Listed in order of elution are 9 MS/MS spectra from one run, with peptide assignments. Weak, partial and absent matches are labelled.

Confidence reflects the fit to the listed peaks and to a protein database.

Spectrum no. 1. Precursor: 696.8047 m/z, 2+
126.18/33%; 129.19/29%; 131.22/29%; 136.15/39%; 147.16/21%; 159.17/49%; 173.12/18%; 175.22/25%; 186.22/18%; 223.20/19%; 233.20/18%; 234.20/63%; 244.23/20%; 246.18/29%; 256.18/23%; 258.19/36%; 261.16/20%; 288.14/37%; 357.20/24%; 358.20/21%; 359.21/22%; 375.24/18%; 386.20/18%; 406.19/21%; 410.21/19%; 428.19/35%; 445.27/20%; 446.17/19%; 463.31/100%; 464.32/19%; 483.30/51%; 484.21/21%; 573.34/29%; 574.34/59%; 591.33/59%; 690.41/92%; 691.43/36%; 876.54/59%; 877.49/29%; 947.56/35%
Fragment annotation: 147.16 [y1+ +K], 234.20 [y2+ +S], 406.19 [y4+ +GD], 463.31 [y5+ +G], 591.33 [y6+ +Q], 690.41 [y7+ +V], 876.54 [y8+ +W], 947.56 [y9+ +A], 129.19 [y1-H2O+], 445.27 [y5-H2O+], 573.34 [y6-H2O+], 574.34 [y6-NH3+], 256.18 [b3-H2O+], 428.19 [b5-H2O+], 131.22 [a2+], 246.18 [a3+], 464.32 [y5+ isotope], 691.43 [y7+ isotope], 877.49 [y8+ isotope]
Possible peptides: {"ASN[+0.9840]GDAWVQGGDSK": 0.98}

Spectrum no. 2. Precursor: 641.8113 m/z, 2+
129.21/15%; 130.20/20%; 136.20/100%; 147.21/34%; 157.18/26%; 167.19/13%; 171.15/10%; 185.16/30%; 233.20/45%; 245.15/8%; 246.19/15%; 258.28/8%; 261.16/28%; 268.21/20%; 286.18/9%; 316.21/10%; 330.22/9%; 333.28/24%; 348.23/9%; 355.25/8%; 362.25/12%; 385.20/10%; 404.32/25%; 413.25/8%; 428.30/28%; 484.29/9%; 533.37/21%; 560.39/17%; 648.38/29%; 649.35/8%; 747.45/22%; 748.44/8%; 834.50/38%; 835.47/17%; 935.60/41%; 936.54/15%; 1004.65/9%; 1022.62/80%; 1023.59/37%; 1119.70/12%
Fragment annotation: 147.21 [y1+ +K], 246.19 [y2+ +V], 333.28 [y3+ +S], 404.32 [y4+ +A], 533.37 [y5+ +E], 648.38 [y6+ +D], 747.45 [y7+ +V], 834.50 [y8+ +S], 935.60 [y9+ +T], 1022.62 [y10+ +S], 1119.70 [y11+ +P], 560.39 [y11++], 261.16 [b2+ +YP], 348.23 [b3+ +S], 129.21 [y1-H2O+], 130.20 [y1-NH3+], 316.21 [y3-NH3+], 1004.65 [y10-H2O+], 330.22 [b3-H2O+], 233.20 [a2+], 649.35 [y6+ isotope], 748.44 [y7+ isotope], 835.47 [y8+ isotope], 936.54 [y9+ isotope], 1023.59 [y10+ isotope]
Possible peptides: {"YPSTSVDEASVK": 0.99}

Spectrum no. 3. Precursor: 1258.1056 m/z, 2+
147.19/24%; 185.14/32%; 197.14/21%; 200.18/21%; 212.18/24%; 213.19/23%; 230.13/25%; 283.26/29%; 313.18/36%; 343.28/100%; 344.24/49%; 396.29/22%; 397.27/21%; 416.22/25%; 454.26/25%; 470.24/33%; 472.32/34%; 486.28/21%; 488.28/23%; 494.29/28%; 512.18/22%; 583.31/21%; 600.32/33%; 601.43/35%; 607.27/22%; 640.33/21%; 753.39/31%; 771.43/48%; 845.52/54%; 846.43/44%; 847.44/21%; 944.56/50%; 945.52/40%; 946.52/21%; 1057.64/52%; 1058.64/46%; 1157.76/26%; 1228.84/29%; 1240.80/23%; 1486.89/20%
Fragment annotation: 147.19 [y1+ +K], 343.28 [y3+ +PV], 472.32 [y4+ +E], 601.43 [y5+ +Q[+0.9840]], 945.52 [y8+ +VNM], 1058.64 [y9+ +I], 1157.76 [y10+ +V], 1228.84 [y11+ +A], 1486.89 [y13+ +EE], 185.14 [b2+ +LA], 313.18 [b3+ +Q], 600.32 [b6+ +TAD], 454.26 [y4-H2O+], 396.29 [b4-H2O+], 583.31 [b6-NH3+ or y5-H2O+], 946.52 [y8+ isotope]
Possible peptides: {"LAQTADADNEEEAVIVNMQ[+0.9840]EPVK": 0.40, "LAQTADADNEEEAVIVNMQEPVK via the M+1 peak": 0.40, "LAQTADADNEEEAVIVN[+0.9840]MQEPVK": 0.10}
The 1 Da shift has two readings: isotope or deamidation.

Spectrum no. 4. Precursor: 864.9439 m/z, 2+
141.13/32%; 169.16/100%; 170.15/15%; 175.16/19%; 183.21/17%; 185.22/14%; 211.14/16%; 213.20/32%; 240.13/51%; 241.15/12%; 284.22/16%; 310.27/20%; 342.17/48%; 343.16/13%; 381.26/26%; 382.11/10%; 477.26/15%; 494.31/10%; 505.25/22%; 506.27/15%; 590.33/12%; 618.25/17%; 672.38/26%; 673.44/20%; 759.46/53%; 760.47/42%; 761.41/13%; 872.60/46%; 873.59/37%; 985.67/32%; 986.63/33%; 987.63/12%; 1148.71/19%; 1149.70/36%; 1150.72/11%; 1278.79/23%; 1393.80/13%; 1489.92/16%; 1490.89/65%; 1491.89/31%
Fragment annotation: 175.16 [y1+ +R], 672.38 [y6+], 759.46 [y7+ +S], 872.60 [y8+ +I], 985.67 [y9+ +L], 1148.71 [y10+ +Y], 1489.92 [y13+ +PDE], 169.16 [b2+ +PA], 240.13 [b3+ +A], 141.13 [a2+]
Possible peptides: {"PAAPDEYLISPITGER": 0.99}

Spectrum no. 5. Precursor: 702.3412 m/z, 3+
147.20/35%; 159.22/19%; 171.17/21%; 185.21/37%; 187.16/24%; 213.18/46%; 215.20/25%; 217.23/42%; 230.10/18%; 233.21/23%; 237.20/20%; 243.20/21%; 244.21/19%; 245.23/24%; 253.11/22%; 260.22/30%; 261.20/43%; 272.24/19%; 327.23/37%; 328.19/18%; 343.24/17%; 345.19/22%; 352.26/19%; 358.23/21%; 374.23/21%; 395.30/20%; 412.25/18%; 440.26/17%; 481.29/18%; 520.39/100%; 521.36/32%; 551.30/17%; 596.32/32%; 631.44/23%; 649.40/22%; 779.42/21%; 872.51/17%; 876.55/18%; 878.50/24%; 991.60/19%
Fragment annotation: 147.20 [y1+ +K], 260.22 [y2+ +I], 520.39 [y4+ +PY], 649.40 [y5+ +E], 876.55 [y7+ +NL], 991.60 [y8+ +D], 245.23 [b2+ +MI], 481.29 [b4+ +VH], 596.32 [b5+ +D], 872.51 [b7+ +FE], 243.20 [y2-NH3+], 631.44 [y5-H2O+], 217.23 [a2+], 521.36 [y4+ isotope]
Possible peptides: {"MIVHDFEGSPDNLEPYIK via the M+1 peak": 0.99}

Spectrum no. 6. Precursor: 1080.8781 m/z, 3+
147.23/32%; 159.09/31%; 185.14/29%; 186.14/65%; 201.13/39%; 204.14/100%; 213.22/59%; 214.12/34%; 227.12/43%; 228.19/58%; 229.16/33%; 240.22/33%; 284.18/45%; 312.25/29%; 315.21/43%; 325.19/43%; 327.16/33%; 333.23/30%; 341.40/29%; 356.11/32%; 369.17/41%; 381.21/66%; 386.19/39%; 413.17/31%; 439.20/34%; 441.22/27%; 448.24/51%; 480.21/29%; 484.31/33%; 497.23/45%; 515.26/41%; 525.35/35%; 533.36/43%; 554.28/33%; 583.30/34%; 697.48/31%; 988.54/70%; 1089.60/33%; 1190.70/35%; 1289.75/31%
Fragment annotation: 147.23 [y1+ +K], 204.14 [y2+ +G], 333.23 [y3+ +E], 533.36 [y5+ +SI], 988.54 [y9+], 1089.60 [y10+ +T], 1190.70 [y11+ +T], 1289.75 [y12+ +V], 186.14 [b2+ +QG], 315.21 [b3+ +E], 515.26 [b5+ +TV], 497.23 [b5-H2O+]
Possible peptides: {"QGETVKPEEQVNLVEGPDVTTPINMSIEGK via the M+2 peak": 0.90}

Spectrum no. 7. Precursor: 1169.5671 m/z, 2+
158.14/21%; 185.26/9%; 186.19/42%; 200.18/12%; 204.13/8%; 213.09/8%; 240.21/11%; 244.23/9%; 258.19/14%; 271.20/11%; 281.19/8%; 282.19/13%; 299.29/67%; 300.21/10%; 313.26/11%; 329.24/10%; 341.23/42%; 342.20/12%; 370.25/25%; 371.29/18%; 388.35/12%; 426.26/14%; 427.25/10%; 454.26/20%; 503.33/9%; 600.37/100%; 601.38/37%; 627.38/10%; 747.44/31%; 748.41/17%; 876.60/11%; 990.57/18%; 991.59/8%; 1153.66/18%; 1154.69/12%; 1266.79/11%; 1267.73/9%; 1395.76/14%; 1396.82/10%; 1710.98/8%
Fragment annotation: 388.35 [y3+ +QIK], 503.33 [y4+ +D], 600.37 [y5+ +P], 747.44 [y6+ +F], 876.60 [y7+ +E], 990.57 [y8+ +N], 1153.66 [y9+ +Y], 1266.79 [y10+ +L], 1395.76 [y11+ +E], 1710.98 [y14+ +SEV], 186.19 [b2+ +NA], 299.29 [b3+ +L], 370.25 [b4+ +A], 627.38 [b6+ +QE], 281.19 [b3-H2O+], 282.19 [b3-NH3+], 158.14 [a2+], 271.20 [a3+], 601.38 [y5+ isotope], 748.41 [y6+ isotope], 991.59 [y8+ isotope], 1154.69 [y9+ isotope], 1267.73 [y10+ isotope], 1396.82 [y11+ isotope]
Possible peptides: {"NALAQESEVELYNEFPDQIK via the M+1 peak": 0.99}

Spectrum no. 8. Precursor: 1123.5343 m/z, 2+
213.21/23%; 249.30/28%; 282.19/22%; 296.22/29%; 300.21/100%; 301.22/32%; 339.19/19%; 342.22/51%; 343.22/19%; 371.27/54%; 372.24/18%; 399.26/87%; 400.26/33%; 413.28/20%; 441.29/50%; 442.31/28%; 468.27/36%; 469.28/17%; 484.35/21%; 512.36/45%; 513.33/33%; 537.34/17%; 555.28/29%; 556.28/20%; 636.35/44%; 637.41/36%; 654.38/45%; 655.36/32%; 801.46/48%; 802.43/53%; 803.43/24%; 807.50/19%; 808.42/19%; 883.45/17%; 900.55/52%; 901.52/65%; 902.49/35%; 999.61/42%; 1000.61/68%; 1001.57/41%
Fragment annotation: 296.22 [y2+ +YN], 807.50 [y7+], 339.19 [b3+ +NSH], 468.27 [b4+ +E], 555.28 [b5+ +S], 654.38 [b6+ +V], 801.46 [b7+ +F], 900.55 [b8+ +V], 999.61 [b9+ +V], 537.34 [b5-H2O+], 636.35 [b6-H2O+], 883.45 [b8-NH3+]
Possible peptides: {"NSHESVFVVPDEVPSDVLYN": 0.90}

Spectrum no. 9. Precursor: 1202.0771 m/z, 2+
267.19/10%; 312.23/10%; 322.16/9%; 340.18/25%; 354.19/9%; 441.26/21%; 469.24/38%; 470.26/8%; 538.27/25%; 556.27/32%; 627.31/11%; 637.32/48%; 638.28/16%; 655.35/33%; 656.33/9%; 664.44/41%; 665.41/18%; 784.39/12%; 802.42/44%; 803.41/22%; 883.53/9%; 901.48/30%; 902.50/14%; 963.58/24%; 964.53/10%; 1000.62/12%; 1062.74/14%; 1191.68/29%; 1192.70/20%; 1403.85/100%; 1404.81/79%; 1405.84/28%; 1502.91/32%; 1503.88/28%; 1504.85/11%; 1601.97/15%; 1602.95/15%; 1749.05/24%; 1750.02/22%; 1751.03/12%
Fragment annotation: 664.44 [y5+], 963.58 [y8+ +PSD], 1062.74 [y9+ +V], 1191.68 [y10+ +E], 1403.85 [y12+ +PD], 1502.91 [y13+ +V], 1601.97 [y14+ +V], 1749.05 [y15+ +F], 340.18 [b3+ +N[+0.9840]SH], 469.24 [b4+ +E], 556.27 [b5+ +S], 655.35 [b6+ +V], 802.42 [b7+ +F], 901.48 [b8+ +V], 1000.62 [b9+ +V], 322.16 [b3-H2O+], 538.27 [b5-H2O+], 637.32 [b6-H2O+], 784.39 [b7-H2O+], 883.53 [b8-H2O+], 312.23 [a3+], 441.26 [a4+], 627.31 [a6+], 470.26 [b4+ isotope], 656.33 [b6+ isotope], 665.41 [y5+ isotope], 803.41 [b7+ isotope], 902.50 [b8+ isotope], 964.53 [y8+ isotope], 1192.70 [y10+ isotope], 1404.81 [y12+ isotope], 1503.88 [y13+ isotope], 1602.95 [y14+ isotope], 1750.02 [y15+ isotope]
Possible peptides: {"N[+0.9840]SHESVFVVPDEVPSDVLYNR": 0.98}

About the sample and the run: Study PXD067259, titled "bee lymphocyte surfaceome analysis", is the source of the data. The sample analysed here came from Apis mellifera. Hemolymph hemocytes pelleted, washed with EDTA-DPBS or EDTA-ABC, cell-surface shaving with trypsin 1 h at 37°C, supernatant further digested 16 h, Omix tip cleanup; nano LC (uPAC column) on Orbitrap Exploris 240, 60 min DDA shotgun. Sample conditions: material: hemocytes; extract: cell-surface tryptic shaving peptides. Protease: trypsin. Fragmentation was carried out by HCD, with Orbitrap Exploris 240 as the instrument. Fragment tolerance: 0.5 m/z.